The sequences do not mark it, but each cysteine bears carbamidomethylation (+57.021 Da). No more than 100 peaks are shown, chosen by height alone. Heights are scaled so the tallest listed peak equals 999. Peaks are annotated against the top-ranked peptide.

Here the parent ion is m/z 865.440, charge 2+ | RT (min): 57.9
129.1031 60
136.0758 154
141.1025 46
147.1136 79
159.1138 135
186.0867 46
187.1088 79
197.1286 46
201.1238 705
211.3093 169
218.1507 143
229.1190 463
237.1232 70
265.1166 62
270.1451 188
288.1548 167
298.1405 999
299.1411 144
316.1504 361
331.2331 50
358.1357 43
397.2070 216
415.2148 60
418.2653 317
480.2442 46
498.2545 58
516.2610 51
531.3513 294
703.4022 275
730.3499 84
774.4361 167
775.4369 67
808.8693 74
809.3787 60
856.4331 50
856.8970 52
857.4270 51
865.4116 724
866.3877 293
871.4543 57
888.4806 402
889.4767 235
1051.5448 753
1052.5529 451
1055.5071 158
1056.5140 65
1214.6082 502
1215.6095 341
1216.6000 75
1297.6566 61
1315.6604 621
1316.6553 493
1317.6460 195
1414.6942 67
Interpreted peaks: y1 +K (147.1136), y2 +A (218.1507), y3 +L (331.2331), y4 +S (418.2653), y5 +I (531.3513), y7 +GD (703.4022), y8 +A (774.4361), y9 +N (888.4806), y10 +Y (1051.5448), y11 +Y (1214.6082), y12 +T (1315.6604), b2 +DL (229.1190), b3 +S (316.1504), b4 +V (415.2148), b5 +T (516.2610), y1-H2O (129.1031), y9-NH3 (871.4543), y12-H2O (1297.6566), b3-H2O (298.1405), b4-H2O (397.2070), b5-H2O (498.2545), a2 (201.1238), a3 (288.1548), prec-H2O++ (856.4331), internal SV-CO (159.1138), internal NA (186.0867), internal SV (187.1088), internal TY-CO (237.1232), internal TY (265.1166), internal NAGD (358.1357), imm Y (136.0758), b3-H2O isotope (299.1411), y8 isotope (775.4369), y9 isotope (889.4767), y10 isotope (1052.5529), y11 isotope (1215.6095), y12 isotope (1316.6553)
Possible peptides:
  DLSVTYYNAGDISLAK: 99%
Modified residues: none
Chemical formula: C77H120N18O27
Monoisotopic mass: 1728.8570 Da
Intensity explained: 79%
Bond coverage: 13 of 15
From protein: C-type lysozyme inhibitor domain-containing protein (BruAb1_0462, Q57ES7)
Precursor neutral mass: 1728.865 Da

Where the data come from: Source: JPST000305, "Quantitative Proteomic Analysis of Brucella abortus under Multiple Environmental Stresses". Biological source: Brucella abortus. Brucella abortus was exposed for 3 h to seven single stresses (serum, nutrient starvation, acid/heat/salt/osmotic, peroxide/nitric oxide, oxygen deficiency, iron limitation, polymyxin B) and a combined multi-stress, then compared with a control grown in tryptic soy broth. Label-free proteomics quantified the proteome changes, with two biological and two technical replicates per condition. The sample: strain: 104-M; material: cells. Proteins were digested with trypsin. Instrument: Q Exactive.